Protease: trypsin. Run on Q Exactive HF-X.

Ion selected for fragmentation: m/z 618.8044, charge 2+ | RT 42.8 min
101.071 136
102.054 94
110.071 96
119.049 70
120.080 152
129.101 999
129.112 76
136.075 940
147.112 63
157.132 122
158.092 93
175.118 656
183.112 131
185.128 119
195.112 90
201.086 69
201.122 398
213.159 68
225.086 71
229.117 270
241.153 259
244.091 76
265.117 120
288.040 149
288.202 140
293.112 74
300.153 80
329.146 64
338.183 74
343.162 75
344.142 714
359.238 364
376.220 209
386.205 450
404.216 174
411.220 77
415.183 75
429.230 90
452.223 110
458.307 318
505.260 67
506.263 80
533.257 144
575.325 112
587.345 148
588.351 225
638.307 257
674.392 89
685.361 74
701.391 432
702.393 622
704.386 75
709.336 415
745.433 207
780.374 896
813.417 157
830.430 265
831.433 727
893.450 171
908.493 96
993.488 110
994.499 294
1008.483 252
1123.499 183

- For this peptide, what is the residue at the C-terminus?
  Residue: arginine (R).

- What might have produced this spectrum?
  1. LDDIAAWNYR	confident, 99%

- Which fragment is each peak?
  175.118: y1 +R; 338.183: y2 +Y; 452.223: y3 +N; 638.307: y4 +W; 709.336: y5 +A; 780.374: y6 +A; 893.450: y7 +I; 1008.483: y8 +D; 1123.499: y9 +D; 229.117: b2 +LD; 344.142: b3 +D; 158.092: y1-17; 201.122: a2; 300.153: int(DIA); 415.183: int(DDIA); 129.112: imm. R; 136.075: imm. Y

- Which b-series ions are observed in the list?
  b2 and b3.

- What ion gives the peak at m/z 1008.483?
  The annotation at m/z 1008.483 is y8, which stands for the last 8 residues (DIAAWNYR), charge 1+.